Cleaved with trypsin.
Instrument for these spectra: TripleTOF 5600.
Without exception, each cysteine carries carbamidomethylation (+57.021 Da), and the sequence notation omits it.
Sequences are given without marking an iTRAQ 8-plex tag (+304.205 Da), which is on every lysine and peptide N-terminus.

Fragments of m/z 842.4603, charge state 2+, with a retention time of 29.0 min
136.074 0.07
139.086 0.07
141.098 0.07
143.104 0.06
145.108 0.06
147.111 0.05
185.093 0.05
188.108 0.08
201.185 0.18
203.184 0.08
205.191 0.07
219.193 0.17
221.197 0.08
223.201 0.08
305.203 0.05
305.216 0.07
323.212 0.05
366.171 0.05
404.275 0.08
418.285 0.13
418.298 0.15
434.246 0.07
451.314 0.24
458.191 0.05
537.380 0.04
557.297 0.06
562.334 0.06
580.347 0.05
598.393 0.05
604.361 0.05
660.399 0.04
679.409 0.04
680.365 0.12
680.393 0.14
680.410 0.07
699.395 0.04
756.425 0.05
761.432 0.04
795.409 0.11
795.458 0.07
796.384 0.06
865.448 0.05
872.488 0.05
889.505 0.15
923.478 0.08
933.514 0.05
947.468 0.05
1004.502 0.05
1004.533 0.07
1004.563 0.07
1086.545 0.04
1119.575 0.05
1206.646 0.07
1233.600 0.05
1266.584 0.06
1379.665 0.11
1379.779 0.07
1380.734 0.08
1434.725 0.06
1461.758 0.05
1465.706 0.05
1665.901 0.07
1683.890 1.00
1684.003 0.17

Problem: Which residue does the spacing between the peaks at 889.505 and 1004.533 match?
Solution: The peaks are 115.028 apart, matching asparagine (N) with deamidation with residue mass 115.027.

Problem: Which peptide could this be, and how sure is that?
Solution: LFDN(+0.98)QYFK - 99%

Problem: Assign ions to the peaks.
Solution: y(1) (451.314); y(2) (598.393); y(4) (889.505); y(5) (1004.533); y(6) (1119.575); b(1) (418.298); b(3) (680.393); b(4) (795.409); b(5) (923.478); b(6) (1086.545); b(7) (1233.600); y(4)-17 (872.488); a(2) (537.380); imm Y (136.074)

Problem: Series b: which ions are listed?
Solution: b1, b3, b4, b5, b6 and b7.

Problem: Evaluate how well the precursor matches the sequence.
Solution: We calculate m/z 842.4637, so the error is -4.1 ppm.

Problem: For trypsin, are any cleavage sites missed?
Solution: None were missed.